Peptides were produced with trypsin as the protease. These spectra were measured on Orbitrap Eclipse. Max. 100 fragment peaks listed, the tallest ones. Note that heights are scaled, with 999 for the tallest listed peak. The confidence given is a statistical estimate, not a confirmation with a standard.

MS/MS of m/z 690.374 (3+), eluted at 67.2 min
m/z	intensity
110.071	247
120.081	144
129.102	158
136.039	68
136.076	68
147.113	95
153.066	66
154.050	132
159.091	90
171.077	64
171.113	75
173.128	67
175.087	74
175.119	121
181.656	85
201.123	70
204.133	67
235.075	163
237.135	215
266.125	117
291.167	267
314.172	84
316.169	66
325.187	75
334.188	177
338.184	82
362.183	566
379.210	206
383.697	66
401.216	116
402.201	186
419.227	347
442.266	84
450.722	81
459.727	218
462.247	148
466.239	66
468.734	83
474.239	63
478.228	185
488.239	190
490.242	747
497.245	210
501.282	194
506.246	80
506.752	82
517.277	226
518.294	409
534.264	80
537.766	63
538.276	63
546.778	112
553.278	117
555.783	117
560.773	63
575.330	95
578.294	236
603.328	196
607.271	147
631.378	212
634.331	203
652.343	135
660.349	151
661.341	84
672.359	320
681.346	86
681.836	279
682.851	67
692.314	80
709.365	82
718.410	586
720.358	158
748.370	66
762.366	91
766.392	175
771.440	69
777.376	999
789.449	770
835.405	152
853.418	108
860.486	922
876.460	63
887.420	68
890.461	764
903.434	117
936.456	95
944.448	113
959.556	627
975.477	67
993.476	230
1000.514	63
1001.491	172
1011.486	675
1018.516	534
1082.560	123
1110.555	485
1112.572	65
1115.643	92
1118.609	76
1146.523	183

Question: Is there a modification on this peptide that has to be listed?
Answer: No, there is none to report.

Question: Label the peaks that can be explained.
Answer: 147.113 -> y1 +K, 204.133 -> y2 +G, 291.167 -> y3 +S, 419.227 -> y4 +Q, 518.294 -> y5 +V, 631.378 -> y6 +L, 718.410 -> y7 +S, 789.449 -> y8 +A, 860.486 -> y9 +A, 959.556 -> y10 +V, 1115.643 -> y12 +GV, 237.135 -> b2 +VH, 338.184 -> b3 +T, 466.239 -> b5 +AG, 553.278 -> b6 +S, 652.343 -> b7 +V, 709.365 -> b8 +G, 766.392 -> b9 +G, 383.697 -> b9^2, 853.418 -> b10 +S, 1011.486 -> b12 +TG, 506.246 -> b12^2, 1110.555 -> b13 +V, 555.783 -> b13^2, 129.102 -> y1-H2O, 401.216 -> y4-H2O, 402.201 -> y4-NH3, 771.440 -> y8-H2O, 672.359 -> y15-NH3^2, 634.331 -> b7-H2O, 748.370 -> b9-H2O, 835.405 -> b10-H2O, 936.456 -> b11-H2O, 468.734 -> b11-H2O^2, 993.476 -> b12-H2O, 497.245 -> b12-H2O^2, 546.778 -> b13-H2O^2, 1082.560 -> a13, 171.113 -> int. VA, 173.128 -> int. SL-CO, 201.123 -> int. SL, 110.071 -> H immonium, 506.752 -> b12^2+i

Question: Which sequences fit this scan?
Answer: VHTAGSVGGSTGVVAASLVQSGK
Assignment confidence: 99%